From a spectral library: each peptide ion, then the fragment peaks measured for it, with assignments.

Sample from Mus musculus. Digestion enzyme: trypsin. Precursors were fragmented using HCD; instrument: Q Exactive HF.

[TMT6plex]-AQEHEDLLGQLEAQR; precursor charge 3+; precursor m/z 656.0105
<peaks>
mass:136.076 y:3
mass:155.082 y:3
mass:158.092 y:10 label:y1-NH3
mass:169.061 y:4
mass:175.119 y:39 label:y1
mass:183.077 y:4
mass:186.087 y:14 label:internal GQ
mass:197.129 y:4
mass:200.103 y:9 label:internal AQ
mass:201.123 y:4
mass:221.103 y:8
mass:227.066 y:3 label:internal ED-H2O
mass:230.154 y:3
mass:230.170 y:14 label:tag ion
mass:239.114 y:3 label:internal EH-CO
mass:243.134 y:8 label:internal LE
mass:245.077 y:6 label:internal ED
mass:248.181 y:10
mass:249.098 y:7 label:internal EH-H2O
mass:267.109 y:8 label:internal EH
mass:268.141 y:4
mass:269.124 y:6
mass:273.212 y:4 label:a1
mass:286.151 y:11 label:y2-NH3
mass:299.171 y:12 label:internal LGQ
mass:301.207 y:16 label:b1
mass:301.419 y:4
mass:301.430 y:9
mass:303.177 y:5 label:y2
mass:314.171 y:4 label:internal LEA
mass:325.185 y:6
mass:334.190 y:43
mass:340.162 y:7
mass:348.187 y:44 label:b4++
mass:357.188 y:7 label:y3-NH3
mass:364.125 y:6 label:internal HED-H2O
mass:374.214 y:24 label:y3
mass:382.135 y:11 label:internal HED
mass:398.711 y:7
mass:401.272 y:5 label:a2
mass:412.709 y:25 label:b5++
mass:428.214 y:3 label:internal GQLE
mass:429.266 y:37 label:b2
mass:461.217 y:9 label:b6-H2O++
mass:470.222 y:100 label:b6++
mass:503.257 y:11 label:y4
mass:513.268 y:4
mass:526.764 y:6 label:b7++
mass:530.314 y:31 label:a3
mass:558.308 y:97 label:b3
mass:571.368 y:3
mass:616.341 y:12 label:y5
mass:638.410 y:8
mass:667.372 y:5 label:a4
mass:695.368 y:12 label:b4
mass:744.399 y:5 label:y6
mass:784.393 y:5 label:y7-NH3
mass:801.421 y:47 label:y7
mass:914.506 y:17 label:y8
mass:939.437 y:10 label:b6
mass:1027.588 y:7 label:y9
mass:1142.615 y:6 label:y10
mass:1143.618 y:7 label:y10 M+1
mass:1272.662 y:4
</peaks>
Conf.: 0.99

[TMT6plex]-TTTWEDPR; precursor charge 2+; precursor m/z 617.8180
<peaks>
mass:140.082 y:6
mass:157.108 y:2 label:y1-H2O
mass:158.092 y:6 label:y1-NH3
mass:159.092 y:3 label:W immonium
mass:173.150 y:2
mass:175.119 y:47 label:y1
mass:175.156 y:1
mass:176.160 y:3
mass:185.103 y:2
mass:186.153 y:2
mass:188.160 y:2
mass:195.112 y:2
mass:212.139 y:2
mass:213.123 y:2
mass:230.170 y:21 label:tag ion
mass:230.176 y:2
mass:248.181 y:3
mass:254.161 y:6 label:y2-H2O
mass:255.145 y:13 label:y2-NH3
mass:272.172 y:100 label:y2
mass:287.191 y:2
mass:288.134 y:2 label:internal TW
mass:301.207 y:1
mass:301.425 y:2
mass:303.222 y:5 label:a1
mass:316.129 y:5 label:internal WE
mass:331.217 y:8 label:b1
mass:376.275 y:3
mass:387.166 y:1
mass:388.239 y:3
mass:404.270 y:2 label:a2
mass:414.254 y:1 label:b2-H2O
mass:432.265 y:6 label:b2
mass:477.323 y:2
mass:489.287 y:4
mass:505.318 y:3 label:a3
mass:515.302 y:2 label:b3-H2O
mass:517.282 y:1
mass:533.313 y:8 label:b3
mass:646.325 y:2
mass:662.320 y:2
mass:691.399 y:3 label:a4
mass:719.394 y:2 label:b4
mass:759.409 y:1
mass:820.440 y:1 label:a5
mass:848.435 y:3 label:b5
mass:891.476 y:1
mass:919.435 y:1
mass:963.462 y:7 label:b6
mass:1077.598 y:1
mass:1078.599 y:2
mass:1080.608 y:1
</peaks>
Conf.: 0.99

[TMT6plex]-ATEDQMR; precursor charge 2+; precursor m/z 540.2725
<peaks>
mass:140.959 y:9
mass:158.093 y:61 label:y1-NH3
mass:167.082 y:13
mass:170.964 y:16
mass:174.070 y:7
mass:175.119 y:100 label:y1
mass:188.160 y:8
mass:188.974 y:8
mass:212.934 y:15
mass:213.262 y:87
mass:214.935 y:9
mass:221.096 y:16
mass:230.170 y:86 label:tag ion
mass:230.176 y:6
mass:230.967 y:29
mass:240.929 y:14
mass:242.945 y:16
mass:244.093 y:7
mass:248.181 y:41
mass:248.187 y:7
mass:248.940 y:6
mass:248.978 y:7
mass:267.961 y:9
mass:269.956 y:24
mass:273.212 y:21 label:a1
mass:289.133 y:22 label:y2-NH3
mass:294.956 y:16
mass:301.208 y:32 label:b1
mass:301.422 y:16
mass:301.432 y:15
mass:303.920 y:6
mass:306.159 y:14 label:y2
mass:321.930 y:13
mass:337.925 y:9
mass:342.861 y:6
mass:358.229 y:14
mass:384.803 y:16
mass:384.854 y:8
mass:399.181 y:6
mass:401.824 y:14
mass:402.255 y:6 label:b2
mass:402.869 y:17
mass:402.920 y:7
mass:416.208 y:6 label:y3-H2O
mass:417.191 y:6 label:y3-NH3
mass:420.855 y:15
mass:420.892 y:6
mass:434.218 y:100 label:y3
mass:436.870 y:16
mass:438.866 y:95
mass:456.876 y:45
mass:480.847 y:15
mass:503.303 y:8 label:a3
mass:531.298 y:34 label:b3
mass:549.244 y:7 label:y4
mass:574.341 y:15
mass:646.326 y:97 label:b4
mass:663.352 y:16
mass:774.383 y:23 label:b5
mass:779.336 y:7 label:y6
mass:907.391 y:7
mass:921.409 y:24
mass:924.418 y:15
mass:925.416 y:26
</peaks>
Conf.: 0.99

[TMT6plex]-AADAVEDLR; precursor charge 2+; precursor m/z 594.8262
<peaks>
mass:156.113 y:9
mass:157.109 y:2 label:y1-H2O
mass:158.092 y:10 label:y1-NH3
mass:173.150 y:5
mass:175.119 y:36 label:y1
mass:175.156 y:1
mass:176.160 y:2
mass:186.153 y:4
mass:188.160 y:6
mass:201.124 y:4 label:internal VE-CO
mass:214.021 y:2
mass:214.027 y:14
mass:229.118 y:1 label:internal VE
mass:230.171 y:72 label:tag ion
mass:230.177 y:7
mass:248.181 y:10
mass:253.166 y:1
mass:258.109 y:3 label:internal ADA
mass:271.177 y:11 label:y2-NH3
mass:273.213 y:9 label:a1
mass:288.203 y:100 label:y2
mass:301.207 y:13 label:b1
mass:301.431 y:3
mass:315.259 y:8
mass:316.218 y:3
mass:343.254 y:8
mass:344.146 y:2 label:internal VED
mass:344.213 y:8
mass:344.249 y:3 label:a2
mass:372.244 y:6 label:b2
mass:376.276 y:12
mass:403.230 y:5 label:y3
mass:415.250 y:1
mass:433.297 y:5
mass:456.338 y:3
mass:472.272 y:4
mass:487.272 y:32 label:b3
mass:503.262 y:1
mass:515.314 y:1
mass:530.314 y:2 label:a4
mass:543.310 y:7
mass:546.381 y:4
mass:558.309 y:28 label:b4
mass:584.398 y:1
mass:605.346 y:3
mass:629.384 y:3 label:a5
mass:642.377 y:5
mass:646.453 y:2
mass:657.377 y:10 label:b5
mass:702.378 y:13 label:y6
mass:786.420 y:3 label:b6
mass:813.467 y:2
mass:846.488 y:3
mass:888.442 y:1 label:y8
mass:901.447 y:17 label:b7
mass:959.474 y:1
mass:1029.629 y:1
mass:1030.516 y:3
mass:1030.624 y:3
mass:1031.621 y:4
mass:1033.526 y:1
mass:1033.635 y:2
mass:1034.525 y:5
mass:1034.622 y:4
</peaks>
Conf.: 0.99